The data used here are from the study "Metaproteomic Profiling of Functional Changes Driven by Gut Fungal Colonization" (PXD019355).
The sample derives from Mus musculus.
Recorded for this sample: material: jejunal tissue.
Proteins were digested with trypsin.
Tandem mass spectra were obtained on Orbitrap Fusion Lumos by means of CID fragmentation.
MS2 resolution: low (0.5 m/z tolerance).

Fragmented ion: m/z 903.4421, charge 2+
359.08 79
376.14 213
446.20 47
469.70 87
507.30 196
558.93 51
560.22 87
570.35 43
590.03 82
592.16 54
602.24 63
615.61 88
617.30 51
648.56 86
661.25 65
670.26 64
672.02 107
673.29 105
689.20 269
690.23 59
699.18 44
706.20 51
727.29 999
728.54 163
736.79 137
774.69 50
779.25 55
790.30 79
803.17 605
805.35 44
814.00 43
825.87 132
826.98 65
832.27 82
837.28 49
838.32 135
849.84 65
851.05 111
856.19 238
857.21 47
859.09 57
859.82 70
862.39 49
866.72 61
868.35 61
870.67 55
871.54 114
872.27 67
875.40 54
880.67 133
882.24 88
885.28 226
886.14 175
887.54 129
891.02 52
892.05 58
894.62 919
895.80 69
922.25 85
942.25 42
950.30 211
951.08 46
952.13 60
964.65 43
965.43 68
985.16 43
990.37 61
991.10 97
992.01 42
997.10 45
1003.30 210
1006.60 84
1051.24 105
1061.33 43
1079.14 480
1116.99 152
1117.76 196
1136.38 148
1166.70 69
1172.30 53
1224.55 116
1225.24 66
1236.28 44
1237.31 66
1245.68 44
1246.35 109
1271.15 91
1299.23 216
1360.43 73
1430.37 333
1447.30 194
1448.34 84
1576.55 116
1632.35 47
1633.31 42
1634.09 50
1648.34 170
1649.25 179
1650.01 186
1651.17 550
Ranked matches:
1. [TMT6plex]-ESNENFEGYMK[TMT6plex] | 0.99
Modified residues: a TMT 6/10/11-plex tag on the N-terminus and a TMT 6/10/11-plex tag on K11 | Molecular formula: C73[13C]8H122N16[15N]2O26S | Precursor mass error: -0.6 ppm | Matched intensity: 49% | Cleavages seen: 10 of 10 | From protein: Retinol-binding protein 2 (Rbp2, Q08652) | Taxon: Mus musculus
Matched peaks: 376.14 = y1 | 446.20 = b2 | 507.30 = y2 | 560.22 = b3 | 661.25 = a4 | 670.26 = y3 | 672.02 = b4-NH3 | 689.20 = b4 | 690.23 = b4+i | 727.29 = y4 | 803.17 = b5 | 838.32 = y5-H2O | 856.19 = y5 | 857.21 = y5+i | 894.62 = prec-H2O²⁺ | 922.25 = a6 | 950.30 = b6 | 1003.30 = y6 | 1061.33 = b7-H2O | 1079.14 = b7 | 1136.38 = b8 | 1246.35 = y8 | 1299.23 = b9 | 1360.43 = y9 | 1430.37 = b10 | 1447.30 = y10 | 1448.34 = y10+i